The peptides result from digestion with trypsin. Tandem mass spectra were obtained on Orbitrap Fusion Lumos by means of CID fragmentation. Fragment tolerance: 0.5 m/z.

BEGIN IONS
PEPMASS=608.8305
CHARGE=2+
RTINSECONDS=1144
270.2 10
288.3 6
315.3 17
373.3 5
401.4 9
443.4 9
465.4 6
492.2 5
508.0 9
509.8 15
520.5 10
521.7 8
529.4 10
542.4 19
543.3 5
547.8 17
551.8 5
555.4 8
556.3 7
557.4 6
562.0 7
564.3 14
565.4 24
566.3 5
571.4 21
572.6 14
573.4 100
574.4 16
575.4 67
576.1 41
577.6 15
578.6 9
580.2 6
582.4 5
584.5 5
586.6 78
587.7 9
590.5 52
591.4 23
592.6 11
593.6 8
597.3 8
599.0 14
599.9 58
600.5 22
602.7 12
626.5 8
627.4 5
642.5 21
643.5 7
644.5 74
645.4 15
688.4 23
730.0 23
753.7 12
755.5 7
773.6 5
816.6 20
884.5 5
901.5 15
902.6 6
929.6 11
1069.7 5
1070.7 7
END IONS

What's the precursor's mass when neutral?
1215.646 Da. Working: subtract the proton mass 1.00728 from the m/z, then multiply by 2.

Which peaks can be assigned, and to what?
m/z 270.2: b3-H2O
m/z 288.3: b3
m/z 373.3: a4
m/z 401.4: b4
m/z 465.4: y8++
m/z 529.4: b5
m/z 555.4: y5-H2O
m/z 565.4: y10++
m/z 573.4: y5
m/z 574.4: y5 iso1
m/z 599.9: p-H2O++
m/z 626.5: b6-H2O
m/z 644.5: b6
m/z 645.4: b6 iso1
m/z 688.4: y6
m/z 816.6: y7
m/z 929.6: y8
m/z 1070.7: b10

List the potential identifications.
SSIIKDPSNQK (prob. 0.99)